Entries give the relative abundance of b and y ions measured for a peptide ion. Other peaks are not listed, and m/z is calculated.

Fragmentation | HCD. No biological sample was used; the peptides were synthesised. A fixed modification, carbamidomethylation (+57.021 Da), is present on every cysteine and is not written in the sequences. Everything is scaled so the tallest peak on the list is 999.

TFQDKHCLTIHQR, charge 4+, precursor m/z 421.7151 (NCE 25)
[147.417, 31] y3+++
[175.119, 225] y1+
[220.622, 259] y3++
[249.123, 407] b2+
[277.164, 61] y4++
[303.178, 187] y2+
[327.688, 44] y5++
[355.519, 123] y8+++
[377.182, 32] b3+
[384.230, 79] y6++
[398.217, 293] y9+++
[415.541, 111] b10+++
[436.559, 289] y10+++
[440.236, 399] y3+
[461.228, 46] b11+++
[464.245, 301] y7++
[479.246, 750] y11+++
[492.209, 36] b4+
[515.742, 32] b8++
[528.268, 999] y12+++
[532.775, 417] y8++
[553.320, 181] y4+
[622.808, 36] b10++
[654.368, 298] y5+
[767.452, 87] y6+
[927.483, 70] y7+

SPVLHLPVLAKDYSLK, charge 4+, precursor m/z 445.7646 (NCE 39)
[147.113, 999] y1+
[185.092, 273] b2+
[260.197, 442] y2+
[267.655, 156] b5++
[284.160, 359] b3+
[347.229, 364] y3+
[372.724, 34] b7++
[377.211, 66] y6++
[378.557, 92] y10+++
[397.245, 183] b4+
[412.729, 98] y7++
[461.938, 65] y12+++
[469.271, 207] y8++
[510.292, 571] y4+
[518.805, 141] y9++
[534.303, 491] b5+
[567.332, 228] y10++
[623.874, 45] y11++
[625.319, 680] y5+
[647.388, 171] b6+
[753.414, 420] y6+
[824.451, 594] y7+
[843.509, 42] b8+
[937.535, 570] y8+
[1036.604, 117] y9+
[1133.656, 219] y10+

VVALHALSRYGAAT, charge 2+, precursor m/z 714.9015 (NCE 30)
[120.066, 57] y1+
[191.103, 35] y2+
[199.144, 377] b2+
[270.181, 851] b3+
[319.161, 6] y4+
[383.265, 100] b4+
[474.293, 40] b9++
[482.225, 39] y5+
[520.324, 280] b5+
[523.773, 999] y10++
[555.825, 49] b10++
[580.315, 238] y11++
[584.335, 125] b11++
[591.361, 241] b6+
[615.833, 449] y12++
[619.854, 348] b12++
[638.326, 78] y6+
[655.372, 413] b13++
[665.367, 146] y13++
[704.445, 89] b7+
[725.358, 315] y7+
[791.477, 26] b8+
[838.442, 470] y8+
[909.479, 927] y9+
[947.578, 43] b9+
[1046.538, 722] y10+
[1110.642, 9] b10+
[1159.622, 96] y11+
[1230.659, 165] y12+
[1238.700, 21] b12+
[1329.727, 11] y13+

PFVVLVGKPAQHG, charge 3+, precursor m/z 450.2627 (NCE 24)
[213.098, 210] y2+
[245.128, 383] b2+
[255.127, 257] y5++
[319.174, 34] y6++
[341.157, 29] y3+
[344.197, 264] b3+
[347.685, 70] y7++
[397.219, 112] y8++
[412.194, 50] y4+
[420.771, 11] b8++
[443.265, 290] b4+
[453.761, 266] y9++
[469.297, 9] b9++
[503.296, 351] y10++
[509.247, 999] y5+
[552.830, 833] y11++
[556.349, 361] b5+
[568.845, 24] b11++
[626.364, 553] y12++
[637.342, 35] y6+
[655.418, 136] b6+
[694.363, 291] y7+
[712.439, 41] b7+
[793.432, 119] y8+
[840.534, 9] b8+
[906.516, 81] y9+
[1005.584, 29] y10+

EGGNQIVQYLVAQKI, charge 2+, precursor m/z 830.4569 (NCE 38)
[132.102, 21] y1+
[187.071, 56] b2+
[244.093, 79] b3+
[260.197, 999] y2+
[358.136, 315] b4+
[388.255, 188] y3+
[459.293, 534] y4+
[486.194, 253] b5+
[558.361, 287] y5+
[599.278, 76] b6+
[671.445, 130] y6+
[698.347, 43] b7+
[826.405, 33] b8+
[834.508, 149] y7+
[962.567, 116] y8+
[989.469, 30] b9+
[1061.635, 205] y9+
[1174.719, 51] y10+

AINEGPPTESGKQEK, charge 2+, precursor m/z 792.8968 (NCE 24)
[147.113, 66] y1+
[185.128, 78] b2+
[276.155, 51] y2+
[299.171, 178] b3+
[404.214, 77] y3+
[428.214, 128] b4+
[485.235, 189] b5+
[550.783, 353] y10++
[579.293, 275] y11++
[582.288, 28] b6+
[589.330, 53] y5+
[643.815, 186] y12++
[676.362, 129] y6+
[700.836, 999] y13++
[719.844, 56] b14++
[757.378, 68] y14++
[805.405, 30] y7+
[906.453, 33] y8+
[909.431, 35] b9+
[996.463, 32] b10+
[1003.505, 127] y9+
[1100.558, 836] y10+
[1157.580, 637] y11+
[1181.580, 50] b12+
[1286.622, 81] y12+
[1309.638, 34] b13+
[1400.665, 120] y13+
[1438.681, 43] b14+

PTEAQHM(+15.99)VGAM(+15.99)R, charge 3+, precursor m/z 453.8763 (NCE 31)
[175.119, 133] y1+
[199.108, 309] b2+
[328.150, 98] b3+
[332.656, 505] b6++
[348.662, 120] y6++
[399.187, 90] b4+
[406.174, 535] b7++
[417.191, 238] y7++
[450.213, 543] y4+
[455.708, 88] b8++
[516.739, 270] y9++
[527.246, 158] b5+
[549.281, 812] y5+
[581.261, 507] y10++
[631.784, 999] y11++
[664.305, 94] b6+
[696.317, 238] y6+
[833.376, 100] y7+

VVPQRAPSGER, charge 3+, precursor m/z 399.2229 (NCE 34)
[175.119, 169] y1+
[199.144, 69] b2+
[361.183, 15] y3+
[386.707, 55] y7++
[448.215, 25] y4+
[450.736, 217] y8++
[499.262, 999] y9++
[545.268, 68] y5+
[548.797, 23] y10++
[616.305, 69] y6+

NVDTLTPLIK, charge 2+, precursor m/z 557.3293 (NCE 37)
[147.113, 231] y1+
[214.119, 230] b2+
[260.197, 295] y2+
[329.146, 42] b3+
[373.281, 38] y3+
[470.334, 999] y4+
[571.381, 181] y5+
[684.465, 72] y6+
[785.513, 135] y7+
[900.540, 407] y8+

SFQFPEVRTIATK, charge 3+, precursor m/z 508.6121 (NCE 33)
[147.113, 520] y1+
[235.108, 281] b2+
[248.160, 107] y2+
[319.198, 57] y3+
[345.219, 18] y6++
[363.166, 99] b3+
[394.753, 127] y7++
[459.274, 51] y8++
[507.801, 999] y9++
[581.335, 771] y10++
[645.364, 401] y11++
[689.430, 30] y6+
[917.541, 50] y8+
[1014.594, 300] y9+

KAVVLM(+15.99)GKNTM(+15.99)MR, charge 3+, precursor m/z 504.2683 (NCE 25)
[175.119, 40] y1+
[200.139, 79] b2+
[299.208, 79] b3+
[334.646, 18] y5++
[398.276, 37] b4+
[427.205, 26] y7++
[453.195, 39] y3+
[479.281, 36] b9++
[500.722, 59] y8++
[511.360, 60] b5+
[557.264, 143] y9++
[603.323, 22] b11++
[606.799, 219] y10++
[656.333, 599] y11++
[658.396, 28] b6+
[668.285, 145] y5+
[691.851, 999] y12++
[715.417, 27] b7+
[853.402, 31] y7+

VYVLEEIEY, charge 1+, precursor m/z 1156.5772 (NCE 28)
[182.081, 8] y1+
[263.139, 463] b2+
[311.124, 49] y2+
[362.207, 622] b3+
[424.208, 38] y3+
[475.292, 232] b4+
[553.250, 21] y4+
[604.334, 426] b5+
[682.293, 24] y5+
[733.377, 999] b6+
[795.377, 22] y6+
[846.461, 211] b7+
[894.445, 6] y7+
[975.503, 77] b8+

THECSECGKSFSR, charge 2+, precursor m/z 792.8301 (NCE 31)
[175.119, 170] y1+
[239.114, 999] b2+
[368.156, 598] b3+
[496.251, 110] y4+
[673.777, 118] y11++
[681.368, 113] y6+
[742.306, 412] y12++
[841.398, 253] y7+
[904.292, 126] b7+
[1057.473, 198] y9+
[1217.504, 559] y10+
[1346.546, 761] y11+